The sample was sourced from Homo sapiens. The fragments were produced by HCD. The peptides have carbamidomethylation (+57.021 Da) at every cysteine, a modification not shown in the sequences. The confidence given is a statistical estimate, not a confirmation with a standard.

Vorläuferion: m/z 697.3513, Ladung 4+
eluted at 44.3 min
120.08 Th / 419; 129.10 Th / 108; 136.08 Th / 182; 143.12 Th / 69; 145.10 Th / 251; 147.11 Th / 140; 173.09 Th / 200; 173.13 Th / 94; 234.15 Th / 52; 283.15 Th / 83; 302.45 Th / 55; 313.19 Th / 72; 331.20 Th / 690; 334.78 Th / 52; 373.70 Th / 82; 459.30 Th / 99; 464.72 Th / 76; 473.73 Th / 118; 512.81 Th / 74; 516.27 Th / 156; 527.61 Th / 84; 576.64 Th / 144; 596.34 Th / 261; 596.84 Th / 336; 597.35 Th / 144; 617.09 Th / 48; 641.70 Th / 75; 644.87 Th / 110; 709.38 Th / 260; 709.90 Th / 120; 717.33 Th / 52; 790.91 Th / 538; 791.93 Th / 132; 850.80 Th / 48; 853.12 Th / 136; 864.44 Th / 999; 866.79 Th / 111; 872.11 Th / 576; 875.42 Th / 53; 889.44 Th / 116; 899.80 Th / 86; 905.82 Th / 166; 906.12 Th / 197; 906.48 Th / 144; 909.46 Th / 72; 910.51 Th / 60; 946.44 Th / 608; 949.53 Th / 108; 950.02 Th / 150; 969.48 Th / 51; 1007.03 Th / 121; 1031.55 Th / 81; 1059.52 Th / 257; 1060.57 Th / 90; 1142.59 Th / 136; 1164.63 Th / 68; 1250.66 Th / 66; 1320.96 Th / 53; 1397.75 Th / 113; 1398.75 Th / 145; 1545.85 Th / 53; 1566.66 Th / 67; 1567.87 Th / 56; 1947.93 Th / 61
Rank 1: ATGPRQYDGIFYEFRSYYLKPSK
Confidence: very likely
Modified residues: none
Formula: C131H188N32O36
Error: -3.7 ppm
Explained intensity: 58%
Cleavages seen: 10 of 22
Source protein: Protein NipSnap homolog 3A (NIPSNAP3A, Q9UFN0)
Neutral mass: 2785.376 Da
Order not fixed by the main ion series: A1-T2, G3-G9, F14-L19
Ion assignments:
120.08 Th / 419 [F immonium]; 129.10 Th / 108 [y1-H2O]; 136.08 Th / 182 [Y immonium]; 143.12 Th / 69 [n/a]; 145.10 Th / 251 [a2]; 147.11 Th / 140 [y1]; 173.09 Th / 200 [b2]; 173.13 Th / 94 [n/a]; 234.15 Th / 52 [y2]; 283.15 Th / 83 [n/a]; 302.45 Th / 55 [n/a]; 313.19 Th / 72 [y3-H2O]; 331.20 Th / 690 [y3]; 334.78 Th / 52 [n/a]; 373.70 Th / 82 [n/a]; 459.30 Th / 99 [y4]; 464.72 Th / 76 [b9-H2O 2+]; 473.73 Th / 118 [b9 2+]; 512.81 Th / 74 [n/a]; 516.27 Th / 156 [n/a]; 527.61 Th / 84 [y12 3+]; 576.64 Th / 144 [y13 3+]; 596.34 Th / 261 [n/a]; 596.84 Th / 336 [n/a]; 597.35 Th / 144 [n/a]; 617.09 Th / 48 [n/a]; 641.70 Th / 75 [n/a]; 644.87 Th / 110 [y10 2+]; 709.38 Th / 260 [y11 2+]; 709.90 Th / 120 [n/a]; 717.33 Th / 52 [int. PRQYDG]; 790.91 Th / 538 [y12 2+]; 791.93 Th / 132 [n/a]; 850.80 Th / 48 [n/a]; 853.12 Th / 136 [n/a]; 864.44 Th / 999 [y13 2+]; 866.79 Th / 111 [n/a]; 872.11 Th / 576 [y21 3+]; 875.42 Th / 53 [n/a]; 889.44 Th / 116 [n/a]; 899.80 Th / 86 [n/a]; 905.82 Th / 166 [n/a]; 906.12 Th / 197 [n/a]; 906.48 Th / 144 [n/a]; 909.46 Th / 72 [n/a]; 910.51 Th / 60 [n/a]; 946.44 Th / 608 [b9]; 949.53 Th / 108 [n/a]; 950.02 Th / 150 [n/a]; 969.48 Th / 51 [n/a]; 1007.03 Th / 121 [n/a]; 1031.55 Th / 81 [n/a]; 1059.52 Th / 257 [b10]; 1060.57 Th / 90 [n/a]; 1142.59 Th / 136 [n/a]; 1164.63 Th / 68 [n/a]; 1250.66 Th / 66 [n/a]; 1320.96 Th / 53 [n/a]; 1397.75 Th / 113 [n/a]; 1398.75 Th / 145 [n/a]; 1545.85 Th / 53 [n/a]; 1566.66 Th / 67 [n/a]; 1567.87 Th / 56 [n/a]; 1947.93 Th / 61 [n/a]